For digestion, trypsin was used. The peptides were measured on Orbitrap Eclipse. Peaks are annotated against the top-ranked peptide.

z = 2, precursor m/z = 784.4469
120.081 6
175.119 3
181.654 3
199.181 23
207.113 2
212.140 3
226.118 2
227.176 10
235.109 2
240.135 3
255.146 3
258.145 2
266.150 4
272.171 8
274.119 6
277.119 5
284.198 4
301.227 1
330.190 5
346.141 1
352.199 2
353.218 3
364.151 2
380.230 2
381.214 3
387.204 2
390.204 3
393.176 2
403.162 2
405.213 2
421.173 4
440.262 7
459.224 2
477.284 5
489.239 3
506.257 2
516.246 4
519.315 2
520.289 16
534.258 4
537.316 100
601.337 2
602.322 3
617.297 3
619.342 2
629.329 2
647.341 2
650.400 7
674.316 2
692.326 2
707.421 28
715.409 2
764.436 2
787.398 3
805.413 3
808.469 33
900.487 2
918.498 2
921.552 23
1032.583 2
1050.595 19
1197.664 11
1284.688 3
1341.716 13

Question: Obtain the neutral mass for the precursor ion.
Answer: 1566.879 Da, where the mass equals 2 times (m/z − 1.00728).

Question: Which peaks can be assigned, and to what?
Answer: {"175.119": "y1+", "272.171": "y2+", "440.262": "y4+", "537.316": "y5+", "650.400": "y6+", "707.421": "y7+", "808.469": "y8+", "921.552": "y9+", "1050.595": "y10+", "1197.664": "y11+", "1284.688": "y12+", "1341.716": "y13+", "227.176": "b2+", "284.198": "b3+", "647.341": "b6+", "918.498": "b9+", "255.146": "y2-NH3+", "520.289": "y5-NH3+", "1032.583": "y10-H2O+", "353.218": "b4-H2O+", "629.329": "b6-H2O+", "900.487": "b9-H2O+", "199.181": "a2+", "619.342": "a6+", "207.113": "internal-SF-CO", "235.109": "internal-SF", "240.135": "internal-LGS-H2O", "258.145": "internal-LGS", "266.150": "internal-PPA", "277.119": "internal-FE", "346.141": "internal-SFE-H2O", "364.151": "internal-SFE", "390.204": "internal-FEL", "405.213": "internal-LGSF", "421.173": "internal-GSFE", "120.081": "imm F"}

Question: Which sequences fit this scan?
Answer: LLGSFELTGIPPAPR
Reliability: 99%